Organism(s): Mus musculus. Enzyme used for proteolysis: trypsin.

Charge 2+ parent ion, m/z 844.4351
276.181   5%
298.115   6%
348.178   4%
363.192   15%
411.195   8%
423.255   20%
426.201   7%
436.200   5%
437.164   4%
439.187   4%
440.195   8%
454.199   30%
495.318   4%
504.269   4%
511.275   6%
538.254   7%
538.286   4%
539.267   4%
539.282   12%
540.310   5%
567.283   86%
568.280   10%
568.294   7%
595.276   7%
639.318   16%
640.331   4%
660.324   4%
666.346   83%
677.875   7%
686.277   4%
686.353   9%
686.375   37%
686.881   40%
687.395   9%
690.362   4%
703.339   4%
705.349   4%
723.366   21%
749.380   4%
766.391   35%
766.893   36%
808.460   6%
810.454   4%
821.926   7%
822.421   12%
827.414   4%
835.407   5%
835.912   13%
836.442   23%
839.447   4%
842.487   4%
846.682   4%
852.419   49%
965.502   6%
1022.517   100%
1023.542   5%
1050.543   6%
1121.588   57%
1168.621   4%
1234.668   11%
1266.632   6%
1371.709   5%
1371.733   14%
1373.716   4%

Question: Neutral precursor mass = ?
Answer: 1686.856 Da, i.e. (m/z − 1.00728) × 2.

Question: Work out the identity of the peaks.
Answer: y9 1022.517; b10-NH3 2+ 567.283; b5 666.346; y10 1121.588; y7 852.419; y12 2+ 13C 686.881; y12 2+ 686.375; y13 2+ 13C 766.893; y13 2+ 766.391; b7 836.442; b6 723.366; y5 639.318; y12 1371.733; precursor-NH3 2+ 835.912; y11 1234.668; y4 538.254; y8 965.502; y7-NH3 835.407; b6-H2O 705.349

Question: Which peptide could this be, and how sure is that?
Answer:
1. [Carbamidomethyl]-VC[Carbamidomethyl]HLVGINVTDFTR: 0.85

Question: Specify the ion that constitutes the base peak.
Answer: Identity of m/z 1022.517: y9 - the last 9 residues (GINVTDFTR), charge 1+.

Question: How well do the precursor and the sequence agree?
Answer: Theoretical m/z = 844.4329, thus error = +2.6 ppm.